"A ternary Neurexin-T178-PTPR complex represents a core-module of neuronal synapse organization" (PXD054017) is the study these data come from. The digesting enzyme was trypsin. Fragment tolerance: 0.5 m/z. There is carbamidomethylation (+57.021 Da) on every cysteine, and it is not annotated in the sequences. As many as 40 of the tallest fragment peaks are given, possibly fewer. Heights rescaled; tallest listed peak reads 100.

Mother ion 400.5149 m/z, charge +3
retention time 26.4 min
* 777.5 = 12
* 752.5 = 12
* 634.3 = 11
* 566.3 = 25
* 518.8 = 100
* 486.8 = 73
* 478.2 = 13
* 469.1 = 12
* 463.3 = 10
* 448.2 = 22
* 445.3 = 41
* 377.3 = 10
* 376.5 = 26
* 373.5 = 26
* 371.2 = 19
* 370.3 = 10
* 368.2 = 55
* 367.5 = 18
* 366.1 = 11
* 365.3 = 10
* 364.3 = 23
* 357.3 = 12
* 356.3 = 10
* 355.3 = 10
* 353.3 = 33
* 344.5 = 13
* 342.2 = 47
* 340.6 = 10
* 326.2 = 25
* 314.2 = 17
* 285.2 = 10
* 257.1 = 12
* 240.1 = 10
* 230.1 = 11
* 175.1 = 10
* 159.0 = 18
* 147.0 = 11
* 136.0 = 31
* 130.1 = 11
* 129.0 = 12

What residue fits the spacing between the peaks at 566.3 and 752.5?
The distance between the peaks is 186.2, which fits the residue mass of tryptophan (W), 186.1.

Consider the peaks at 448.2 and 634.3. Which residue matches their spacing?
That is a gap of 186.1, so it matches tryptophan (W) (residue mass 186.1).

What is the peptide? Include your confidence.
YM(+15.99)HWYQQK
Confidence in the match: almost certain, 99%
Next best: none found

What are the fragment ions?
136.0	Imm-Y
147.0	y1
159.0	Imm-W
257.1	y2-H2O
445.3	y6 2+
448.2	b3
463.3	b6 2+
518.8	y7 2+
566.3	y4
634.3	b4
752.5	y5

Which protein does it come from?
Ig kappa chain V-III region PC 6684 (P01670, Mus musculus), residues 36 to 43 (shared; other genes: 34).